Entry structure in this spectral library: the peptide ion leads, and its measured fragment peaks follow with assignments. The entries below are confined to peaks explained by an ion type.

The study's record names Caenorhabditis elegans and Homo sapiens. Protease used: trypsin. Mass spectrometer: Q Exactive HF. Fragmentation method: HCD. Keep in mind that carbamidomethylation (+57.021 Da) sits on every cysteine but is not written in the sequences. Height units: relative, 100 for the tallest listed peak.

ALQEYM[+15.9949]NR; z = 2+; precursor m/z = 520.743
84.044 22 imm E-H2O
86.096 100 imm L/I
101.071 33 imm Q
136.076 21 imm Y
157.133 70 a2
175.119 48 y1
185.128 16 b2
289.161 9 y2
436.196 8 y3
535.259 12 y4-CH4SO
599.258 13 y4
664.304 19 y5-CH4SO
728.301 9 y5
792.366 14 y6-CH4SO
Certainty: confident, 99%